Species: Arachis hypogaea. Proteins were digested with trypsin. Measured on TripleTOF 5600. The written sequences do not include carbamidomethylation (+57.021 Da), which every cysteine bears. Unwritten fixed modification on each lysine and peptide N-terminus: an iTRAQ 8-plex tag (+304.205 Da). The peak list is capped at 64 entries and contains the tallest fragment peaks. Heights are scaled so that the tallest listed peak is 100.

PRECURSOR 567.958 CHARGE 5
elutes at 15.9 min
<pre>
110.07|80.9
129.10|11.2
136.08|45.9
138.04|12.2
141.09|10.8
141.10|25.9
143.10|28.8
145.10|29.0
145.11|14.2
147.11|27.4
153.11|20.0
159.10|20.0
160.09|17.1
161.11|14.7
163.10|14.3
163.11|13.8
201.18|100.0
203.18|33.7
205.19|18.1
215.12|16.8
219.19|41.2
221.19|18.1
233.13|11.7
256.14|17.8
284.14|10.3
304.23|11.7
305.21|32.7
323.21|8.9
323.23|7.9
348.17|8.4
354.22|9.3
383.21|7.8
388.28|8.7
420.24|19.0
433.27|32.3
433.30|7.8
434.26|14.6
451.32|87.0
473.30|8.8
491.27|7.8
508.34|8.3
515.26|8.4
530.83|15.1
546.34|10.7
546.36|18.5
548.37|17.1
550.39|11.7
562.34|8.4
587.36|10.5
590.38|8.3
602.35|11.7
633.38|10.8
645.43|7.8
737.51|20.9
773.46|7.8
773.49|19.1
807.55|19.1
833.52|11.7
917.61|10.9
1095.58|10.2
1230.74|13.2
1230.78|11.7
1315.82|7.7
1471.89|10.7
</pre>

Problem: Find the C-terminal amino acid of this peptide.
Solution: Lysine, i.e. K.

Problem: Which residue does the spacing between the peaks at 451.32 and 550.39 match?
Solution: The observed gap, 99.07, agrees with the residue mass of valine (V), 99.07.

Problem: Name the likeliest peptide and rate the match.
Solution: KAHDLGLQVKPWVK
Confidence in the match: 99%

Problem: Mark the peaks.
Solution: 110.07: H immonium, 305.21: intact tag, 354.22: b(4)+++, 383.21: internal PWV, 433.30: y(1)-H2O+, 451.32: y(1)+, 473.30: b(3)++, 550.39: y(2)+, 587.36: b(5)++, 737.51: b(1)+, 833.52: y(4)+, 917.61: a(3)+, 1230.74: b(6)+, 1471.89: b(8)+

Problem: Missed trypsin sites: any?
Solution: 1 found, after K1.